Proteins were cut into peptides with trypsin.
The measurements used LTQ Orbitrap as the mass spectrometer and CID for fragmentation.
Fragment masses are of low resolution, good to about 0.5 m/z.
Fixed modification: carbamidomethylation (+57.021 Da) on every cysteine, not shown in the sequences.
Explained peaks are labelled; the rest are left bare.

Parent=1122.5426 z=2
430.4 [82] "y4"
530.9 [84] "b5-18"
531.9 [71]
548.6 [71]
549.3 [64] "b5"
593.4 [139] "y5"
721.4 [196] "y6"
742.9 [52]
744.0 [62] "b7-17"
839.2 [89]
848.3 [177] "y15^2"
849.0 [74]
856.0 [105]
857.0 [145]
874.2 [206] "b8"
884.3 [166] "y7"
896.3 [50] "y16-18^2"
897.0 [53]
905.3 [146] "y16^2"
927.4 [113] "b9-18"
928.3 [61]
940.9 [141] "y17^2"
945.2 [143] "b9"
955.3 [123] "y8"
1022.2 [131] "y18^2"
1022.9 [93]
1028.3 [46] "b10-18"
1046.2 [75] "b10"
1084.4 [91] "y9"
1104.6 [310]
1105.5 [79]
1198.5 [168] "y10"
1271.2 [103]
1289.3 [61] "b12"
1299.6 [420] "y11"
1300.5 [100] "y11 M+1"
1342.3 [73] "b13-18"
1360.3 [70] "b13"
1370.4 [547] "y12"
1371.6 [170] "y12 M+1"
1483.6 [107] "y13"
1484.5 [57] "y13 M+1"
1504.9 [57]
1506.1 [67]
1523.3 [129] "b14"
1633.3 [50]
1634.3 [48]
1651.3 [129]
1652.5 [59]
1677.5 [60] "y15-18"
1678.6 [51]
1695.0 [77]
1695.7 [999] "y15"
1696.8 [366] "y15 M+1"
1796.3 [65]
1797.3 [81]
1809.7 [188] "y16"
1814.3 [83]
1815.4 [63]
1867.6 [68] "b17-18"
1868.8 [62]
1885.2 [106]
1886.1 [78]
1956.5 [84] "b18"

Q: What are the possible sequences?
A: EAYANPDLATNEAYQYAAIR
Estimated probability: 99%

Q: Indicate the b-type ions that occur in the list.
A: b5, b8, b9, b10, b12, b13, b14 and b18.